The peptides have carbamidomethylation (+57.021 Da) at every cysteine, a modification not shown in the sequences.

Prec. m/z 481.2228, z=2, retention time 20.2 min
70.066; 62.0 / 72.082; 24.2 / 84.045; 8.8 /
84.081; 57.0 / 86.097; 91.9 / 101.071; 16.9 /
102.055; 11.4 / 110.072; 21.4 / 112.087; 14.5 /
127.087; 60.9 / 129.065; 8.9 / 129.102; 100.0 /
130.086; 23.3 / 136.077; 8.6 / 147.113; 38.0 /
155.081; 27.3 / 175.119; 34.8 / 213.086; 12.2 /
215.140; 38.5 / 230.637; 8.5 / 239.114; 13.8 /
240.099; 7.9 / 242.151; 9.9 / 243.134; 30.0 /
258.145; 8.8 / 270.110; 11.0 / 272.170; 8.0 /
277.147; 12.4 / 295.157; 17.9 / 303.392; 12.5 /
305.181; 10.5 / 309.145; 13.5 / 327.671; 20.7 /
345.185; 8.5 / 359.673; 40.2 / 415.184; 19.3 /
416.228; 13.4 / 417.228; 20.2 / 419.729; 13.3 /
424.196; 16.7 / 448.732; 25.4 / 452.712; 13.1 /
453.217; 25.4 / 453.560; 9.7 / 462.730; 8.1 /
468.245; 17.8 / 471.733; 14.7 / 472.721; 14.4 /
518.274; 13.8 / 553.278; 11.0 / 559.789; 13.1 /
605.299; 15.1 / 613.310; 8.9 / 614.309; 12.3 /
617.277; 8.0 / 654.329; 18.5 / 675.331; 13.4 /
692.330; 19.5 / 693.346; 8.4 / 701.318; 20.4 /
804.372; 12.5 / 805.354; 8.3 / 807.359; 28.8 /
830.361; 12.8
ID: GPDSHYGTK
Confidence in the match: 99%
PTMs: none | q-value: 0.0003 | Measured neutral mass: 960.431 Da
Fragment matches: 70.066: imm(P) | 84.081: imm(K-NH3) | 110.072: imm(H) | 127.087: a2 | 129.102: y1-H2O | 130.086: y1-NH3 | 136.077: imm(Y) | 147.113: y1 | 155.081: b2 | 270.110: b3 | 305.181: y3 | 452.712: y8²⁺ | 468.245: y4 | 605.299: y5 | 692.330: y6 | 807.359: y7

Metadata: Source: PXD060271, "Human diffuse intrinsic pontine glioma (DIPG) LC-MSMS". Sample origin: Homo sapiens. The peptides come from proteins digested with trypsin. Fragmentation: HCD; instrument: Q Exactive HF.